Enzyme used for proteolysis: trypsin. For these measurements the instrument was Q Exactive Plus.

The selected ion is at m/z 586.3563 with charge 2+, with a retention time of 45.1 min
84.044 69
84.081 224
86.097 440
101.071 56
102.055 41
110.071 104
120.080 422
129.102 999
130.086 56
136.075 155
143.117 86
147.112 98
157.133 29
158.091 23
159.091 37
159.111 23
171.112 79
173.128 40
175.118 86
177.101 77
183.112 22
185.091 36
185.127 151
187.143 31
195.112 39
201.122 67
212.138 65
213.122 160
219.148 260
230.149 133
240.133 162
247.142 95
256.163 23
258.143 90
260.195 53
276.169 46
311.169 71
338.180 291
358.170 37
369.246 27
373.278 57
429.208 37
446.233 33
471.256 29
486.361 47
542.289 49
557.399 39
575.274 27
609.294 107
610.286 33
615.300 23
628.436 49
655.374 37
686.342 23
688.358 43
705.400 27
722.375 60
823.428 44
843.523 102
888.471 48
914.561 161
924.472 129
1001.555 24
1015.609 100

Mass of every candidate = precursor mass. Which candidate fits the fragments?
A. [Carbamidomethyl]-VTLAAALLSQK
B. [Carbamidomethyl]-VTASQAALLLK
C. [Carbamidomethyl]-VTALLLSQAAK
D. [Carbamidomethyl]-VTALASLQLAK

Candidate B. b and y ions matched to peaks: 4 for A, 12 for B, 5 for C and 5 for D.

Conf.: 90%
Annotated peaks:
147.11: y_1 +K
260.20: y_2 +L
373.28: y_3 +L
486.36: y_4 +L
557.40: y_5 +A
628.44: y_6 +A
843.52: y_8 +SQ
914.56: y_9 +A
1015.61: y_10 +T
258.14: b_2 +[Carbamidomethyl]-VT
615.30: b_6
686.34: b_7 +A
130.09: y_1-NH3
240.13: b_2-H2O
311.17: b_3-H2O
129.10: a_1
230.15: a_2
157.13: int(AL-CO)
185.13: int(AL)
256.16: int(AAL)
358.17: int(ASQA)
369.25: int(AALL)
84.04: imm Q-NH3
84.08: imm K-NH3
86.10: imm L/I
101.07: imm Q